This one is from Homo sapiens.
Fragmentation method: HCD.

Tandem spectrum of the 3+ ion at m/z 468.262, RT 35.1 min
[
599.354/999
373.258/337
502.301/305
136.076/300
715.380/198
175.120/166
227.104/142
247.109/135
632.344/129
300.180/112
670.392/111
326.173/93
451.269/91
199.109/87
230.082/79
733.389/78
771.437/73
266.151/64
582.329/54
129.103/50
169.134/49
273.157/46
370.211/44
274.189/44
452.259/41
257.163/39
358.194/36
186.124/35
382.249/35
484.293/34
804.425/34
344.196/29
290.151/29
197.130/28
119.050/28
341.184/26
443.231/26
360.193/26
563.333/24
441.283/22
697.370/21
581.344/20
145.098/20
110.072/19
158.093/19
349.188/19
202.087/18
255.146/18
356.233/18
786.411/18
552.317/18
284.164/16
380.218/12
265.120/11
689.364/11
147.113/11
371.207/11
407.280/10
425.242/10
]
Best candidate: KGSPVYTAPEVVR 0.99
PTMs: none; Chemical formula: C63H103N17O19; Calculated monoisotopic mass: 1401.7616 Da; Explained intensity: 88%; Bonds covered: 10 of 12; Source protein: Serine/threonine-protein kinase ULK4 (ULK4, Q96C45); Protein positions: 180-192; Species: Homo sapiens; Observed mass: 1401.764 Da; Residues the ladder does not order: K1-G2, V5-Y6
Interpreted peaks:
mz,ion
599.354,y5
373.258,y3
502.301,y4
136.076,imm. Y
715.380,b7-H2O
175.120,y1
227.104,int(PE)
247.109,int(YT-H2O)
632.344,b6
300.180,y5²⁺
670.392,y6
326.173,int(PEV)
451.269,b5-H2O
199.109,int(PE-CO)
733.389,b7
771.437,y7
266.151,int(SPV-H2O)
582.329,y5-NH3
169.134,int(PV-CO)
273.157,b3
370.211,b4
274.189,y2
257.163,y2-NH3
358.194,b7-H2O²⁺
186.124,b2
484.293,y4-H2O
804.425,b8
197.130,int(PV)
341.184,int(GSPV)
360.193,int(PVY)
581.344,y5-H2O
158.093,y1-NH3
255.146,b3-H2O
356.233,y3-NH3
786.411,b8-H2O
284.164,int(SPV)
265.120,int(YT)
425.242,int(PEVV)